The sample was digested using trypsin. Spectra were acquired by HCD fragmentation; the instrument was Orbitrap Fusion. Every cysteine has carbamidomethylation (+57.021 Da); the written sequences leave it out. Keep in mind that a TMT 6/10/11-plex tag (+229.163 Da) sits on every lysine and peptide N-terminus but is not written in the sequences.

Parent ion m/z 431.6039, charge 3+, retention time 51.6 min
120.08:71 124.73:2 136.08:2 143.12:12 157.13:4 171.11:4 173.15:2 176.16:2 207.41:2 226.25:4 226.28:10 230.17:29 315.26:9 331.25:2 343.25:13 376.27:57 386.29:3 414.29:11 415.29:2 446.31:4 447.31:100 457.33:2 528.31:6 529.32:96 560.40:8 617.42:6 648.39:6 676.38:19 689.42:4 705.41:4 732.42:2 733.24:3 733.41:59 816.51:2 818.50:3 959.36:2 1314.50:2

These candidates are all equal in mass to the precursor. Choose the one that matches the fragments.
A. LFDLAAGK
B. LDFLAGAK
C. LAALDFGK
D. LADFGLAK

Answer: D

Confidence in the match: 95%
Assigned peaks:
m/z 120.08: immonium F
m/z 143.12: int. GL-CO
m/z 171.11: int. GL
m/z 230.17: cleaved tag
m/z 315.26: a1
m/z 343.25: b1
m/z 376.27: y1
m/z 386.29: a2
m/z 414.29: b2
m/z 447.31: y2
m/z 529.32: b3
m/z 560.40: y3
m/z 617.42: y4
m/z 648.39: a4
m/z 676.38: b4
m/z 705.41: a5
m/z 733.41: b5